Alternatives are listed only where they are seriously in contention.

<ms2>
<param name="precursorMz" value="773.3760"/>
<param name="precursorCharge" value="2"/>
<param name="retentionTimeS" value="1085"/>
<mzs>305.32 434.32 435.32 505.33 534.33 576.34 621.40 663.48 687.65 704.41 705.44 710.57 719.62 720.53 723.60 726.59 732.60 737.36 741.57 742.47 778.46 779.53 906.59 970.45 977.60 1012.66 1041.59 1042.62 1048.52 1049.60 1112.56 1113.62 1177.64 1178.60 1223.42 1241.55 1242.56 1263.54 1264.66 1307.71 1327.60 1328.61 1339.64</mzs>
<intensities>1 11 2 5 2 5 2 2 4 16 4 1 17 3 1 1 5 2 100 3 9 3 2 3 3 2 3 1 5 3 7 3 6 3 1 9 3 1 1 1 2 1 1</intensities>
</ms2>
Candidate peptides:
* (itraq8)-EAASDM(ox)SPYVR (0.90)
Modified residues: an iTRAQ 8-plex tag on the N-terminus and oxidation on M6; Chemical formula: C58[13C]7H104N17[15N]O23S; Mass error: -4.7 ppm; Cleavages seen: 6 of 10; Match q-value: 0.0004; Residues whose order the peaks leave open: S4-D5, P8-R11
Peak assignments:
| m/z | ion |
|---|---|
| 434.32 | b1 |
| 435.32 | b1 isotope |
| 505.33 | b2 |
| 534.33 | y4 |
| 576.34 | b3 |
| 621.40 | y5 |
| 778.46 | b5 |
| 779.53 | b5 isotope |
| 970.45 | y8 |
| 1041.59 | y9 |
| 1042.62 | y9 isotope |
| 1112.56 | y10 |
| 1113.62 | y10 isotope |

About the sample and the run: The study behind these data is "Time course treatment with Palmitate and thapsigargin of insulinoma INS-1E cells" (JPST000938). This sample is of Rattus rattus origin. Experimental condition: material: INS-1E insulinoma cells; strain: INS-1E. Digest: trypsin. Acquisition: CID on LTQ Orbitrap Velos. Expect fragment mass errors of up to 0.5 m/z.